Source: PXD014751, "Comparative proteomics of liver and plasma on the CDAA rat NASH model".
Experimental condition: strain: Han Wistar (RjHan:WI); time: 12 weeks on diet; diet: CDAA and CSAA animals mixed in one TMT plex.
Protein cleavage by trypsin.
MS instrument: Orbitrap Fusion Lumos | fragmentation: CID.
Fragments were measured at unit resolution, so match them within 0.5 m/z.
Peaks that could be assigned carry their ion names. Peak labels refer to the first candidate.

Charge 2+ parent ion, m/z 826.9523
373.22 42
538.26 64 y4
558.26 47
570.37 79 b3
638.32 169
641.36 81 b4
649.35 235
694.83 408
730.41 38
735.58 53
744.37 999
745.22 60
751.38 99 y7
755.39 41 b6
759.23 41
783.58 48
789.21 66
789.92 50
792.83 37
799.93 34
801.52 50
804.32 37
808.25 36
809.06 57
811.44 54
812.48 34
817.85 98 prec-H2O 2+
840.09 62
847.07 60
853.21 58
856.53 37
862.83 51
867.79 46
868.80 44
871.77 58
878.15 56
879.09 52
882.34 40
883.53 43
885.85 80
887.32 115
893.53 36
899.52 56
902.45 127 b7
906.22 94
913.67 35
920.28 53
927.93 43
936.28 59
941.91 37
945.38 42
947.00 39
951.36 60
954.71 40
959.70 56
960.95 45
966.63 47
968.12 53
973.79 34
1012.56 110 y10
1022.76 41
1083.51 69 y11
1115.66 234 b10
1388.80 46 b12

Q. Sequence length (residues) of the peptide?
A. Its length is 14 residues.

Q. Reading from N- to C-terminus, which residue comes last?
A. Phenylalanine, symbol F.

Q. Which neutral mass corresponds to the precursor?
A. Evaluating 2 × (m/z − 1.00728) gives 1651.890 Da.

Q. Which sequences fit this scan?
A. [TMT6plex]-NLLAGGFGGVC[Carbamidomethyl]LVF - near certain

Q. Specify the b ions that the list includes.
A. b3, b4, b6, b7, b10 and b12.

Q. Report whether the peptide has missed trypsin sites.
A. There are none.

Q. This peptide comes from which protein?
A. Mitochondrial carnitine/acylcarnitine carrier protein (Slc25a20, P97521), residues 13 to 26.

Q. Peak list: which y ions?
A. y4, y7, y10 and y11.